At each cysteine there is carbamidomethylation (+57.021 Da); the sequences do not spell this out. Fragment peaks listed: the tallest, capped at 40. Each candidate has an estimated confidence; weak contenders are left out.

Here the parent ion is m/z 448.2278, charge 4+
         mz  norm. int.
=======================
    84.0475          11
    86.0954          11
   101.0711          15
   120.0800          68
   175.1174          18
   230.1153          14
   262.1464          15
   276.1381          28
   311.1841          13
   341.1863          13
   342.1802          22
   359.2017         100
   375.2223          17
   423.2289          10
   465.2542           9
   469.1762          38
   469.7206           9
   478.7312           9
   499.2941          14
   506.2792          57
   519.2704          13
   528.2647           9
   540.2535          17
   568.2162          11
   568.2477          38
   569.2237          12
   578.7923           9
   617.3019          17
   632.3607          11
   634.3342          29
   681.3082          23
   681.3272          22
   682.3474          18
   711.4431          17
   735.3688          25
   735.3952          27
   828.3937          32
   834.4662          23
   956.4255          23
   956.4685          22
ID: SEHDVLFQVTQFPSR
ID confidence: 99%
PTMs: none
Chemical formula: C80H120N22O25
Monoisotopic mass: 1788.8795 Da
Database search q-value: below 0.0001
Protein match: Chondroitin sulfate proteoglycan 4 (CSPG4, Q6UVK1)
Location: 1743-1757
Fragment matches:
86.10,imm(L/I)
101.07,imm(Q)
120.08,imm(F)
175.12,y1
230.12,int(TQ)
262.15,y2
276.14,int(FQ)
342.18,y3-17
359.20,y3
469.18,b4
469.72,b8-18^2
478.73,b8^2
506.28,y4
528.26,b9^2
568.25,b5
578.79,b10^2
617.30,y5-17
634.33,y5
681.33,b6
735.37,y6
828.39,b7
834.47,y7
956.47,b8

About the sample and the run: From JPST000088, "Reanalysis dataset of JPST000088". Sampled organism(s): Homo sapiens. Raw data were re-searched with three search engines and a combined score under target-decoy FDR control. Runs are repeated analyses of the same fibroblast line, with no experimental groups. Digestion enzyme: trypsin. These spectra were measured on TripleTOF 5600.